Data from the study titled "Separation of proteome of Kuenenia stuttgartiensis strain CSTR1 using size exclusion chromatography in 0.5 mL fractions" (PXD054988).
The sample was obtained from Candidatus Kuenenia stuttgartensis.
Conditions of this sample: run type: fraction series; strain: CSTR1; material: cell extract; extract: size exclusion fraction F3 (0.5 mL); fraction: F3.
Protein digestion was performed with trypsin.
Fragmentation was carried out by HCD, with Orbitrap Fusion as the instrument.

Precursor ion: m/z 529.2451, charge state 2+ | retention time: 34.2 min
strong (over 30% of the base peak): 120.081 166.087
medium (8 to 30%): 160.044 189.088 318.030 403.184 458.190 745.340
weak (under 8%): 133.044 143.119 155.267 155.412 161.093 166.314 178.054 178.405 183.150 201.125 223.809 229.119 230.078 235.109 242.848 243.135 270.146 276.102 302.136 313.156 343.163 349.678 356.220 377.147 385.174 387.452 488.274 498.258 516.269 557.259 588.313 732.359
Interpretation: TSVDINDFF
P(correct): 0.99
Competing matches: n/a
Modified residues: none; Matched intensity: 70%; Order not fixed by the main ion series: T1-S2, V3-D4, N6-D7
Marked peaks: 120.081 Imm-F, 166.087 y1, 403.184 b4, 189.088 b2, 745.340 b7, 458.190 int(DIND), 313.156 y2, 270.146 b3-H2O, 230.078 int(ND), 385.174 b4-H2O, 377.147 int(NDF), 516.269 b5, 343.163 int(DIN), 229.119 int(DI), 201.125 int(DI-CO), 498.258 b5-H2O, 302.136 int(SVD), 488.274 a5, 161.093 a2